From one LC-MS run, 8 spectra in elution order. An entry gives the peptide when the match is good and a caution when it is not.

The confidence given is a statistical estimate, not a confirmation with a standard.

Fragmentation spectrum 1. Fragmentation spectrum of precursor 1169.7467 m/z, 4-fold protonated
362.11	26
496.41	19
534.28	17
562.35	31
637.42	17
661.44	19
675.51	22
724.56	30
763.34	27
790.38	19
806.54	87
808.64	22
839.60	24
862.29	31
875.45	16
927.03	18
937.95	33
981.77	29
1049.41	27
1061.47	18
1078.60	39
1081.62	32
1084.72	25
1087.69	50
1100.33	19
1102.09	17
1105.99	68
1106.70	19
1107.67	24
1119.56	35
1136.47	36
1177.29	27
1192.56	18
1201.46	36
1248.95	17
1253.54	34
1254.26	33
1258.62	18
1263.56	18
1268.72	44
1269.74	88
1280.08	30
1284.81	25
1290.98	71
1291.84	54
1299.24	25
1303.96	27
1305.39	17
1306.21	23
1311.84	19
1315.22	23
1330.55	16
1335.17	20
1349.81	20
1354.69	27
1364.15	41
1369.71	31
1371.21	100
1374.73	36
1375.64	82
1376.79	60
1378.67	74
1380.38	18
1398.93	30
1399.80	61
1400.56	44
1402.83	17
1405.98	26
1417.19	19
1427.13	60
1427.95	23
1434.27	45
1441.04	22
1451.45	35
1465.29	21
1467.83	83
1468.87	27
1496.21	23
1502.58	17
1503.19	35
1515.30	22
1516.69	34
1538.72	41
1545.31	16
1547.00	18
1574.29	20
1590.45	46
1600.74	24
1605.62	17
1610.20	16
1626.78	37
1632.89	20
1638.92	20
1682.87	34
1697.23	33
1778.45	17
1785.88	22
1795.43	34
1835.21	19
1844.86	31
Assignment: MFTTAPDQVDKEDEDFQESNKMHSM(ox)NGFMYGNQPGLTMC(cam)K as its M+1 isotope
Probability: 0.35
Other possibilities: MFTTAPDQVDKEDEDFQESNKM(ox)HSMNGFMYGNQPGLTMC(cam)K as its M+1 isotope (0.30); MFTTAPDQVDKEDEDFQESNKMHSMNGFM(ox)YGNQPGLTMC(cam)K as its M+1 isotope (0.15); MFTTAPDQVDKEDEDFQESNKMHSM(ox)N(deam)GFMYGNQPGLTMC(cam)K (0.05); something unlisted (0.15)
Measured neutral mass: 4674.958 Da (M+1 peak)
Fragment annotation under the best match: y7 at 806.54, y35 3+ at 1375.64, b33 3+ at 1290.98, y12 at 1399.80, y11 at 1268.72, b24 3+ at 937.95, b15 2+ at 862.29, b19 2+ at 1107.67, b28 2+ at 1638.92, b10 at 1106.70, y13 at 1547.00, b5-H2O at 534.28, b8-NH3 at 875.45

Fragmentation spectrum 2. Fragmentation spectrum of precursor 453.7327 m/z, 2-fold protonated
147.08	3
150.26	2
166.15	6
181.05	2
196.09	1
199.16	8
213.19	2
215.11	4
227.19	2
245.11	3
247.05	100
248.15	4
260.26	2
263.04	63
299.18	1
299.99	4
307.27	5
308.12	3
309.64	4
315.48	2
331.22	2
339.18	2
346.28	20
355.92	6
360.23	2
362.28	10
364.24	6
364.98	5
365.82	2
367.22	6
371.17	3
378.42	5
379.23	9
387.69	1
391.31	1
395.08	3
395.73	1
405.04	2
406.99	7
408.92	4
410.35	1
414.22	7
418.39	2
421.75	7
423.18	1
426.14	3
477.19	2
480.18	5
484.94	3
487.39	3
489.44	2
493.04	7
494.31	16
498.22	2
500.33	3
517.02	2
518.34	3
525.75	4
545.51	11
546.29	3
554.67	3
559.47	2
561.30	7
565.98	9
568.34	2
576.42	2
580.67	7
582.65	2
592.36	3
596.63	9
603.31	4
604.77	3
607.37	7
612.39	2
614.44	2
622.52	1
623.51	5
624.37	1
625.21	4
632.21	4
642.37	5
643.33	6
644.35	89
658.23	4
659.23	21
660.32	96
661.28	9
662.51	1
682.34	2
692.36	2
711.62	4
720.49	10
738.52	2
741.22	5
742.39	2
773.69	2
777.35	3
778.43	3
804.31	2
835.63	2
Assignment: KWVM(ox)VPM
Probability: 0.85
Other possibilities: KWVMVPM(ox) (0.15)
The doubt is over which residue is modified.
Share of listed intensity explained: 34% | Measured neutral mass: 905.451 Da
Fragment annotation under the best match: y2 at 247.05, b5 at 660.32, y3 at 346.28, b5 isotope at 661.28, b6 2+ at 379.23, b3 at 414.22, b4 at 561.30, b5-NH3 at 643.33, b5-H2O at 642.37

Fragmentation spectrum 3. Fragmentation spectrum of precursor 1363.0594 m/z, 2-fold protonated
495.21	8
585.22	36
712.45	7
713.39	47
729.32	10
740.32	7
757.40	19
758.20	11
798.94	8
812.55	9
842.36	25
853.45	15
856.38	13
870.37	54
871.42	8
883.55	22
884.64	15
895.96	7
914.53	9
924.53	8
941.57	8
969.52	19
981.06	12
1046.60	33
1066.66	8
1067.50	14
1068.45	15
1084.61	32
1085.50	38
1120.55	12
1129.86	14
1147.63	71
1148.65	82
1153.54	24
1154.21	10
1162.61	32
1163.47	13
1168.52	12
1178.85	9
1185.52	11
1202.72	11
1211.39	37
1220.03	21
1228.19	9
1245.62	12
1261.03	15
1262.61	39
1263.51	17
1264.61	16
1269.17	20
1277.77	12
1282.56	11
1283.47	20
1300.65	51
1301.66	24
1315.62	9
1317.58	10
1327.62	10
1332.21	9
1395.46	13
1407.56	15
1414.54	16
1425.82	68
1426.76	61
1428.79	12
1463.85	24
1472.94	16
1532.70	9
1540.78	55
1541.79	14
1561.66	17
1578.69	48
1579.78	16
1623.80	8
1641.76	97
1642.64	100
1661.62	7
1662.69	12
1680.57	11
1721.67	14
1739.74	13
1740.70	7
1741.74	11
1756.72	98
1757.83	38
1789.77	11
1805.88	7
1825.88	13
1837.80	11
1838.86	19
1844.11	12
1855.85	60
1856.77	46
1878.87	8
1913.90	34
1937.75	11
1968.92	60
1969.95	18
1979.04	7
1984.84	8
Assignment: GNDDHW(diox)IVDTDYDTYAVQYSC(cam)R
Probability: 0.85
Other possibilities: something unlisted (0.15)
Share of listed intensity explained: 71% | Measured neutral mass: 2724.104 Da
Fragment annotation: y13 isotope at 1642.64, y14 at 1756.72, y13 at 1641.76, y9 at 1147.63, y11 at 1425.82, y11 isotope at 1426.76, y16 at 1968.92, y15 at 1855.85, y12 at 1540.78, b7 at 870.37, b11 at 1300.65, b13 at 1578.69, y5 at 713.39, y15 isotope at 1856.77, y10 at 1262.61, y14 isotope at 1757.83, y4 at 585.22, b16 at 1913.90, y8 at 1046.60, b9 at 1084.61, y18 2+ at 1162.61, a7 at 842.36, b11 isotope at 1301.66, y7 at 883.55, y19 2+ at 1220.03, b11-NH3 at 1283.47, y15-NH3 at 1838.86, b8 at 969.52, b6 at 757.40, y16 isotope at 1969.95, y10 isotope at 1263.51, b13-NH3 at 1561.66, b13 isotope at 1579.78, b7-NH3 at 853.45, y7 isotope at 884.64, b9-NH3 at 1067.50, y12 isotope at 1541.79, y14-NH3 at 1739.74, y20 2+ at 1277.77, b10-NH3 at 1168.52, b14-NH3 at 1662.69, y10-NH3 at 1245.62, b11-H2O at 1282.56, b6 isotope at 758.20, b10 at 1185.52, a6 at 729.32, y6 at 812.55, b7 isotope at 871.42, y13-H2O at 1623.80, a8 at 941.57, b9-H2O at 1066.66, b6-NH3 at 740.32, y14-NH3 isotope at 1740.70, b14-H2O at 1661.62

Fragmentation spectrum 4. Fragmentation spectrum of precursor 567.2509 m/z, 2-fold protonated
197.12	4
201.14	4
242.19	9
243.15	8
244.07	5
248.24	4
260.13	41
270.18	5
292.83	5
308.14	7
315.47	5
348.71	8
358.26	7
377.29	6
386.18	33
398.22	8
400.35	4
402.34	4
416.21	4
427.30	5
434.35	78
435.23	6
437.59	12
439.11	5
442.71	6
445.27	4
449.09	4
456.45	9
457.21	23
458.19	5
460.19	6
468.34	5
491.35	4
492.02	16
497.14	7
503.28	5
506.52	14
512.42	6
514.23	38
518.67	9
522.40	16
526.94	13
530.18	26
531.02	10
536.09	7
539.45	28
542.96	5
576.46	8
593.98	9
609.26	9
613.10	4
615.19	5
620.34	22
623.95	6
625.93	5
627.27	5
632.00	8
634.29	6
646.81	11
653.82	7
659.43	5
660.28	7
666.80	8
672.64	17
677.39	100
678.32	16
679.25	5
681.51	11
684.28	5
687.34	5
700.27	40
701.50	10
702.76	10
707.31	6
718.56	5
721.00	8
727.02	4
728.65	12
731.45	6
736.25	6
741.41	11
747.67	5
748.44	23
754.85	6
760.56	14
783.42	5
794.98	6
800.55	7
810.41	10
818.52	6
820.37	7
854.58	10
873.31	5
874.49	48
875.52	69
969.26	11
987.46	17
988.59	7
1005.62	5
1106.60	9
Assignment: C(pyrocam)EIAGWGETK
Probability: 0.70
Other possibilities: something unlisted (0.30)
Measured neutral mass: 1132.487 Da
Fragment annotation: y6 at 677.39, y4 at 434.35, b6 at 700.27, b5 at 514.23, b3 at 386.18, y7 at 748.44, b4 at 457.21, y5 at 620.34, b9 at 987.46, y6 isotope at 678.32, b9 isotope at 988.59, a3 at 358.26, y3 at 377.29, y7-NH3 at 731.45, y4 isotope at 435.23, b4-H2O at 439.11, y6-H2O at 659.43, b4 isotope at 458.19, y2 at 248.24, y4-H2O at 416.21

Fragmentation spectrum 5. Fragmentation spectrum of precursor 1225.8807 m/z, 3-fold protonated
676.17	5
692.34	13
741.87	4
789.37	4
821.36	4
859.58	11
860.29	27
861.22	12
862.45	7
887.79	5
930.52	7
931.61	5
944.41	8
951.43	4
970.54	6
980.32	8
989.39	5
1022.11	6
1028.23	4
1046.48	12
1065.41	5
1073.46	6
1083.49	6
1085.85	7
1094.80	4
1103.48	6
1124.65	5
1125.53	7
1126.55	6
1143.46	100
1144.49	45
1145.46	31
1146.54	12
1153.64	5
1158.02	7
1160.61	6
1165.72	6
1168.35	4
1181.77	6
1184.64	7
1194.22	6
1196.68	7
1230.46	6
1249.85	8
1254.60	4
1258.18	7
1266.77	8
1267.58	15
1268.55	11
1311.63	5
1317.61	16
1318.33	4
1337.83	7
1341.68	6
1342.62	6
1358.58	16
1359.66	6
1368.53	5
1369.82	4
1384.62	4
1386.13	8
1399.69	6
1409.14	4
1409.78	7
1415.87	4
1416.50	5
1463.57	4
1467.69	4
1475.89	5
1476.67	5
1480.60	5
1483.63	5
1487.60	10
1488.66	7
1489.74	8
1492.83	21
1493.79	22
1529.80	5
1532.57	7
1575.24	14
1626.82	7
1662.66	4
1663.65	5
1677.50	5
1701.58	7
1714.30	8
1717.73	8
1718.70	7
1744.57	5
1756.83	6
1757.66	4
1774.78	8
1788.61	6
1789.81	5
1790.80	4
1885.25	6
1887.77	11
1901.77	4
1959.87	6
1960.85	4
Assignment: ADDKVYPGEQYTYMLLATEEQSPGEGD(-h2o)GNC(cam)VTR
Probability: 0.40
Other possibilities: ADDKVYPGEQYTYMLLATEEQSPGE(-h2o)GDGNC(cam)VTR (0.25); ADDKVYPGEQYTYMLLATEEQSPGEGDGNC(cam)VT(-h2o)R (0.25); something unlisted (0.10)
The doubt is over which residue is modified.
Measured neutral mass: 3674.620 Da
Fragment annotation under the best match: y11 at 1143.46, y11 isotope at 1144.49, y8 at 860.29, y27 2+ at 1492.83, y13 at 1358.58, b6 at 692.34, y8 isotope at 861.22, y10 at 1046.48, y16 2+ at 859.58, b16 at 1887.77, y14 at 1487.60, b17 2+ at 980.32, b15 at 1774.78, b16 2+ at 944.41, y16 at 1717.73, y16 isotope at 1718.70, y14 isotope at 1488.66, y13 isotope at 1359.66, y12 at 1230.46, b10 at 1103.48, y20 2+ at 1073.46, y9 at 989.39, b7 at 789.37, y18 2+ at 951.43, y18 at 1901.77

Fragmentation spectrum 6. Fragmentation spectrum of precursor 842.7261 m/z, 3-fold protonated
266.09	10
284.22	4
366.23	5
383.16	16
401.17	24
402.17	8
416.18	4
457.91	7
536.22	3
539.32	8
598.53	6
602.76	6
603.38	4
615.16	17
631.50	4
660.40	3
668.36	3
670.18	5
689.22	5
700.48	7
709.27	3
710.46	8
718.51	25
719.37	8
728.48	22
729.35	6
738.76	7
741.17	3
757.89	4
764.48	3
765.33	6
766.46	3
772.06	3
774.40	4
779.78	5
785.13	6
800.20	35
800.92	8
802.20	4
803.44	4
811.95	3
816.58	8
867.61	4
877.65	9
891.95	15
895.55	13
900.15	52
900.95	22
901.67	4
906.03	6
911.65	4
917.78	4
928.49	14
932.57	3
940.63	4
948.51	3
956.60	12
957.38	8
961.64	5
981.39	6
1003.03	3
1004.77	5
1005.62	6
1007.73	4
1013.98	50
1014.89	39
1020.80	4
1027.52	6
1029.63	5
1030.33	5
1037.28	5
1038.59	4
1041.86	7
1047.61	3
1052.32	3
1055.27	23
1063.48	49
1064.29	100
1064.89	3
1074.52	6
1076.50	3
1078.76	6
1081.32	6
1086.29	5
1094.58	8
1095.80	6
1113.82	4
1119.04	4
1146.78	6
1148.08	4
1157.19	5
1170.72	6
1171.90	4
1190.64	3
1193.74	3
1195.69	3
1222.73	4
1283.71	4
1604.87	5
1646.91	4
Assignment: (fo)-ADSVVDLLSYNVQGSGETTYDHK
Probability: 0.85
Other possibilities: ADS(fo)VVDLLSYNVQGSGETTYDHK (0.05)
The doubt is over which residue is modified.
Share of listed intensity explained: 39% | Measured neutral mass: 2525.156 Da
Fragment annotation under the best match: y16 2+ at 900.15, y18 2+ at 1013.98, y19 2+ at 1063.48, y14 2+ at 800.20, y13 2+ at 718.51, b4 at 401.17, b7 at 728.48, b6 at 615.16, b4-H2O or y6 2+ at 383.16, b9 at 928.49, y17 2+ at 956.60, y2-H2O at 266.09, b4 isotope at 402.17, y10 at 1094.58, b7 isotope at 729.35, y2 at 284.22, y10-H2O at 1076.50, b22 2+ at 1190.64, y6 at 764.48

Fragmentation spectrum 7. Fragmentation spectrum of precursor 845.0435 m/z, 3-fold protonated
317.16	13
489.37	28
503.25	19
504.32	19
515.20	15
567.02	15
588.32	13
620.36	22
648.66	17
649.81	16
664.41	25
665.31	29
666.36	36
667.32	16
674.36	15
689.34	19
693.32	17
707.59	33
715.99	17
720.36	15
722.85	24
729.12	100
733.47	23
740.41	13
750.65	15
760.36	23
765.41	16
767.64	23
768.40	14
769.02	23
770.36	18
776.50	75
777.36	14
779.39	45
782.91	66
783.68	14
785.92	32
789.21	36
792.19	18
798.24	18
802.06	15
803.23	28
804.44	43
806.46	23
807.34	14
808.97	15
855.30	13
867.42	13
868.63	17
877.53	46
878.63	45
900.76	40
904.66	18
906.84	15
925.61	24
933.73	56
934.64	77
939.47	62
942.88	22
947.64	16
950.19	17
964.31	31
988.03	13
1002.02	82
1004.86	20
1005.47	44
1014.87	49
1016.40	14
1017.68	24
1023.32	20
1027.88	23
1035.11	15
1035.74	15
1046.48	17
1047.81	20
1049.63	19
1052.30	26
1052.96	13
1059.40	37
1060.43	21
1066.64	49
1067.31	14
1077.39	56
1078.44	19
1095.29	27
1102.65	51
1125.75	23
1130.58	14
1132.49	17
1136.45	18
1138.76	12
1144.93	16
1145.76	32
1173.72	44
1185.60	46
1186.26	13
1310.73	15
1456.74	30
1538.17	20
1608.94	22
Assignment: (fo)-SGAGTEDSAC(cam)IPWAYYSTVDQVK
Probability: 0.55
Other possibilities: S(fo)GAGTEDSAC(cam)IPWAYYSTVDQVK (0.20); SGAGT(fo)EDSAC(cam)IPWAYYSTVDQVK (0.05); SGAGTEDS(fo)AC(cam)IPWAYYSTVDQVK (0.05)
The doubt is over which residue is modified.
Measured neutral mass: 2532.109 Da
Fragment annotation under the best match: y12 2+ at 729.12, y17 2+ at 1002.02, y7 at 776.50, y8 at 939.47, b11 at 1077.39, y9 at 1102.65, y18 2+ at 1066.64, y10 at 1173.72, b9 at 804.44, b14-H2O 2+ at 707.59, y20 2+ at 1145.76, b10 at 964.31, y12 at 1456.74, y4 at 489.37, b8 at 733.47, b19 2+ at 1023.32, b11 isotope at 1078.44, y6 at 689.34, b15 2+ at 798.24, y7 isotope at 777.36, y5 at 588.32

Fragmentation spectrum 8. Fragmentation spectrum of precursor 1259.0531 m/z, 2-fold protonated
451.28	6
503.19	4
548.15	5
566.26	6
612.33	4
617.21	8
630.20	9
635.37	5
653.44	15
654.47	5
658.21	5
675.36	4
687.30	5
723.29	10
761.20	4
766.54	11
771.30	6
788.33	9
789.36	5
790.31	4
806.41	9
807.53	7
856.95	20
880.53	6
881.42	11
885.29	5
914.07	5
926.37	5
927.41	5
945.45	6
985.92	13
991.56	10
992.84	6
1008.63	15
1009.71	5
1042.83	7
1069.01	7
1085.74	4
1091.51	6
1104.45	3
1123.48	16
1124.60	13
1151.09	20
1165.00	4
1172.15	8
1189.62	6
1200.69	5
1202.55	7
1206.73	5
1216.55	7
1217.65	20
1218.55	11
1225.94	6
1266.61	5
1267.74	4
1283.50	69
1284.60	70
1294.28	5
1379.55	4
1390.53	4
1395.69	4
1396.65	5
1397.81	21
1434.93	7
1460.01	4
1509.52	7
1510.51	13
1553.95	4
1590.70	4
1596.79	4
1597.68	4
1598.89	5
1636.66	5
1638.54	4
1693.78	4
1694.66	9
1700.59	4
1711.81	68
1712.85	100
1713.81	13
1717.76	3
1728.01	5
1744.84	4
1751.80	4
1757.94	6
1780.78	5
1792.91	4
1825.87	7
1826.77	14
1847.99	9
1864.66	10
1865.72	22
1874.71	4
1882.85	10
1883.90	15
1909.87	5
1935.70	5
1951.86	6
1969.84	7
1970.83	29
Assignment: DGFDISGNPW(diox)IC(cam)DQNLSDLYR
Probability: 0.90
Other possibilities: nothing close
Share of listed intensity explained: 49% | Measured neutral mass: 2516.092 Da
Fragment annotation: y10 isotope at 1284.60, y10 at 1283.50, y13 at 1711.81, y15-NH3 at 1865.72, b11-NH3 at 1217.65, y9 at 1123.48, y5 at 653.44, y8 at 1008.63, y9 isotope at 1124.60, y16 2+ at 985.92, y6 at 766.54, b11-NH3 isotope at 1218.55, y8-NH3 at 991.56, y15 at 1882.85, b16 at 1864.66, b8-H2O at 788.33, b8 at 806.41, y13-NH3 at 1694.66, b6-H2O at 617.21, b13 at 1509.52, y16 at 1969.84, b11-H2O at 1216.55, y14 at 1825.87, y3 at 451.28, y4 at 566.26, y7 at 880.53, y10-NH3 at 1266.61, b9-H2O at 885.29, y5 isotope at 654.47, y11 at 1396.65, y8 isotope at 1009.71, y13-H2O at 1693.78, b15 at 1751.80, y12-NH3 at 1597.68, y11-NH3 at 1379.55, y10-NH3 isotope at 1267.74, y12-H2O at 1596.79, b10-NH3 at 1104.45

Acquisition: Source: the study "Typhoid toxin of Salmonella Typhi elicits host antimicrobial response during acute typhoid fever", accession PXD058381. Organism of origin: Homo sapiens. Sample conditions: material: blood plasma, immunodepleted of 14 abundant proteins. Protease: trypsin. Fragment spectra were generated by CID and measured on LTQ Orbitrap Elite. MS2 resolution: low (0.5 m/z tolerance).